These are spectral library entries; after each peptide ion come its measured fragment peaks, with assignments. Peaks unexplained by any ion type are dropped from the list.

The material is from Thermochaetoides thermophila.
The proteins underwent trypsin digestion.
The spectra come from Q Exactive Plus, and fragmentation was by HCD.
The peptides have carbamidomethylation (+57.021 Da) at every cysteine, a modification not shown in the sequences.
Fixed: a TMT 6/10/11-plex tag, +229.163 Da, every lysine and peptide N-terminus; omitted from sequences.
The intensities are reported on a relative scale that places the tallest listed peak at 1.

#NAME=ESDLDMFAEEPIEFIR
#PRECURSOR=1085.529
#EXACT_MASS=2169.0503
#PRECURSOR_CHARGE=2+
mz	Abund	assignment
120.080	0.14	Imm-F
175.119	0.37	y1
227.101	0.05	int. EP
230.170	0.50	whole tag
288.203	0.07	y2
322.174	0.08	int. EPI-H2O
331.217	0.20	a1
340.185	0.15	int. EPI
359.212	0.33	b1
418.244	0.14	a2
435.270	0.20	y3
446.243	0.08	b2
487.252	0.05	int. PIEF
561.271	0.96	b3
564.314	0.08	y4
674.355	0.19	b4
757.421	0.11	y6-NH3
774.449	0.74	y6
789.380	1.00	b5
885.481	0.07	y7-H2O
903.493	0.37	y7
920.418	0.39	b6
1032.530	0.15	y8
1039.494	0.14	a7
1067.491	0.34	b7
1076.527	0.33	p-H2O^2
1103.574	0.27	y9
1138.525	0.23	b8
1250.634	0.22	y10
1267.569	0.28	b9
1381.679	0.70	y11
1396.607	0.52	b10
1496.700	0.22	y12
1606.741	0.07	b12
1609.788	0.32	y13
1724.816	0.06	y14
1735.774	0.06	b13
1811.844	0.08	y15
P(correct): 0.99

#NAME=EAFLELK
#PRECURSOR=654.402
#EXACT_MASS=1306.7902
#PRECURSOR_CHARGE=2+
mz	Abund	assignment
230.170	1.00	whole tag
331.217	0.21	a1
359.212	0.60	b1
376.275	0.98	y1
402.254	0.13	a2
430.249	0.43	b2
489.359	0.79	y2
549.323	0.12	a3
577.317	0.47	b3
600.393	0.08	y3-H2O
618.401	0.39	y3
645.397	0.18	p-H2O^2
690.398	0.39	b4
731.486	0.36	y4
819.444	0.66	b5
878.554	0.31	y5
932.530	0.27	b6
949.592	0.42	y6
P(correct): 0.99